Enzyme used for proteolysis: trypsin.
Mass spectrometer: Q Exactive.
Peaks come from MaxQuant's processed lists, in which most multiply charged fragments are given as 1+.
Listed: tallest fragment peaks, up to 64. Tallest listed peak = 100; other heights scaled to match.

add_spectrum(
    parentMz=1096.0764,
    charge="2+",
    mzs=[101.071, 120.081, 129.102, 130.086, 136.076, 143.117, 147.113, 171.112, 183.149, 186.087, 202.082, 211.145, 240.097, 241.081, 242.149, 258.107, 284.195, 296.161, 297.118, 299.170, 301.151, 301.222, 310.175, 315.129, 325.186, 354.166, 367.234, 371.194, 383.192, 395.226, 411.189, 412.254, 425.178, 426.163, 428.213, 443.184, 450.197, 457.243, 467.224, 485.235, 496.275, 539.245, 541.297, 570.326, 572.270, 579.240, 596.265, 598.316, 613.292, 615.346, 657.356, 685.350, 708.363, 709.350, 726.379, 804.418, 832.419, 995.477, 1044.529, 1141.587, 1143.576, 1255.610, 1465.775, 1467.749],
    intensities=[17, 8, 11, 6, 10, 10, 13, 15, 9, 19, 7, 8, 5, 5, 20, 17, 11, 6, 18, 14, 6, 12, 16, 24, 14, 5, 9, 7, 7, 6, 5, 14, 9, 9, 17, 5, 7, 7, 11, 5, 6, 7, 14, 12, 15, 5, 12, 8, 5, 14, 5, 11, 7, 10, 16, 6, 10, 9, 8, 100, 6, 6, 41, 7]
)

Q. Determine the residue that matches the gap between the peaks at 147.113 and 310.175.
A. Here the gap is 163.062, a match for tyrosine (Y) with its residue mass of 163.063.

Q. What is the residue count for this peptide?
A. 19 residues long.

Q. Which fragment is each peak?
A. 147.113 [y1 +K], 310.175 [y2 +Y], 457.243 [y3 +F], 570.326 [y4 +L], 1044.529 [y8], 1141.587 [y9 +P], 1465.775 [y12 +PLN], 171.112 [b2 +LG], 284.195 [b3 +L], 412.254 [b4 +Q], 541.297 [b5 +E], 598.316 [b6 +G], 726.379 [b7 +Q], 129.102 [y1-18], 130.086 [y1-17], 395.226 [b4-17], 708.363 [b7-18], 709.350 [b7-17], 143.117 [a2], 183.149 [internal PL-28], 186.087 [internal GQ], 211.145 [internal PL], 240.097 [internal QE-18], 242.149 [internal LQ], 258.107 [internal QE], 296.161 [internal PPT], 297.118 [internal QEG-18], 299.170 [internal GLQ], 315.129 [internal QEG], 325.186 [internal PLN], 428.213 [internal GLQE], 443.184 [internal QEGQ], 572.270 [internal PPTFE], 685.350 [internal PPTFEL], 101.071 [Q immonium], 120.081 [F immonium], 136.076 [Y immonium]

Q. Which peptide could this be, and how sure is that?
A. LGLQEGQPLNPPTFELFYK
Reliability: 0.99
Also possible: none close

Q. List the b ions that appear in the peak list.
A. b2, b3, b4, b5, b6 and b7.

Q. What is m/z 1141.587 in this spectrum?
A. At m/z 1141.587 the ion is y9, which denotes the last 9 residues (PPTFELFYK), charge 1+.

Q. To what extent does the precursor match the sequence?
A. Against the calculated m/z of 1096.0753, the error is +1.0 ppm.

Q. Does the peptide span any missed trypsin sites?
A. It has none.